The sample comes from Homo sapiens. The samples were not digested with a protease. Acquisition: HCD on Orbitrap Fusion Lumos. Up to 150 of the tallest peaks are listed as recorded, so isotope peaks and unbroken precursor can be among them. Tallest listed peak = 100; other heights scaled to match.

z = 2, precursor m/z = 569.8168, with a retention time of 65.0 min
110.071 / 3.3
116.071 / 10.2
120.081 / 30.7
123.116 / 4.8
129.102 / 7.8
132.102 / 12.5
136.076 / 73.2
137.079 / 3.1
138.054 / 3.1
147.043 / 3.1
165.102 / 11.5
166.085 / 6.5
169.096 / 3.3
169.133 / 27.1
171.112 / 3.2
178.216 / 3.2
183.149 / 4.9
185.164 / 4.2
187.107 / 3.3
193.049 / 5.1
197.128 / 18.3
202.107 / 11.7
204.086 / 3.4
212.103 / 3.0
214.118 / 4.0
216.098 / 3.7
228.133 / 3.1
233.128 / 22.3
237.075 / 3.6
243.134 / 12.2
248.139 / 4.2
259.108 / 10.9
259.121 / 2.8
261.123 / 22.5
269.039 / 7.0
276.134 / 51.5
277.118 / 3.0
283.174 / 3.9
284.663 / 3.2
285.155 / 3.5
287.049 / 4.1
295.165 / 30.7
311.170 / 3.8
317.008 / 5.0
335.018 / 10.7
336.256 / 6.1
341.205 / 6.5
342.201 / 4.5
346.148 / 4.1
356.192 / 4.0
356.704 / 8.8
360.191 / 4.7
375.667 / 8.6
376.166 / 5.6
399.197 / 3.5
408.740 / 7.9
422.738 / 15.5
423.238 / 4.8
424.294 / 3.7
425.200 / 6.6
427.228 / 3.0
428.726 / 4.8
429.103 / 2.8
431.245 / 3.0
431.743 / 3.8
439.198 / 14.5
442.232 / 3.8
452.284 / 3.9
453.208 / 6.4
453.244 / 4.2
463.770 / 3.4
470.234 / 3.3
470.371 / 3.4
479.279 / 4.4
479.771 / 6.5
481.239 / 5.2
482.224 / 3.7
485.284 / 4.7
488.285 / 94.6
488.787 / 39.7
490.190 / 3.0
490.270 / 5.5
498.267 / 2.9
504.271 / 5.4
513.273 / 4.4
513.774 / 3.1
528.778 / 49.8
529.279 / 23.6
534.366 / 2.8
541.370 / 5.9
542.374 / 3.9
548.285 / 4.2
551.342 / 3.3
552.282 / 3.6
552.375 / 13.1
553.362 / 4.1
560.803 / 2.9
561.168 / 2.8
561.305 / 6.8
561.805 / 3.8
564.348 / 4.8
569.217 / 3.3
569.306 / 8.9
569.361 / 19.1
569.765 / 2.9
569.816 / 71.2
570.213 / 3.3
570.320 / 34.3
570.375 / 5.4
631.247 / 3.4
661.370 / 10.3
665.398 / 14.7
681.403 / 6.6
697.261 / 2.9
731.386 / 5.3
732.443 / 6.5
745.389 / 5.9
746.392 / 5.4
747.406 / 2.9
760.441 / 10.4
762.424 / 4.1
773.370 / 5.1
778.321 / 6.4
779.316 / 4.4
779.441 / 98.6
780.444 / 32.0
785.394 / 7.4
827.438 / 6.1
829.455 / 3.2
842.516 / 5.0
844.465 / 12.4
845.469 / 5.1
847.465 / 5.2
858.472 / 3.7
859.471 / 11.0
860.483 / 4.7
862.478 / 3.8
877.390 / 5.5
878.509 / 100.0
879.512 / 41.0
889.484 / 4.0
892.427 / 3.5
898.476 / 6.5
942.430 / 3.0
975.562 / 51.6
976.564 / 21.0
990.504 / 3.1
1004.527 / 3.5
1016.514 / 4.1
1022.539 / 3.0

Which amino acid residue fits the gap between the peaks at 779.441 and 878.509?
The match is valine (V): gap 99.068, residue mass 99.068.

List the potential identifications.
YPVNTRIYI [99%]

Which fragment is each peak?
- y1+, 132.102
- y2+, 295.165
- y4+, 564.348
- y5+, 665.398
- y6+, 779.441
- y7+, 878.509
- y8+, 975.562
- y8++, 488.285
- b2+, 261.123
- b3+, 360.191
- b6+, 731.386
- b7+, 844.465
- b7++, 422.738
- b8++, 504.271
- y7-NH3++, 431.245
- y8-H2O++, 479.279
- y8-NH3++, 479.771
- b7-NH3+, 827.438
- b8-NH3+, 990.504
- a2+, 233.128
- p-NH3++, 561.305
- p++, 569.816
- internal PV-CO, 169.133
- internal PV, 197.128
- internal VN, 214.118
- internal NT, 216.098
- internal PVN, 311.170
- internal NTRI, 485.284
- internal PVNTRI, 681.403
- Imm-Y, 136.076
- Imm-Y isotope, 137.079
- b7++ isotope, 423.238
- y8++ isotope, 488.787
- p-NH3++ isotope, 561.805
- p++ isotope, 570.320
- y6+ isotope, 780.444
- b7+ isotope, 845.469
- y7+ isotope, 879.512
- y8+ isotope, 976.564

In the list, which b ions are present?
b2, b3, b6, b7 and b8.

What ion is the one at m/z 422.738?
m/z 422.738 is assigned as b7++, that is, the first 7 residues (YPVNTRI), charge 2+.

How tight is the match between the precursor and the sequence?
m/z calculated: 569.8164. Resulting error: +0.7 ppm.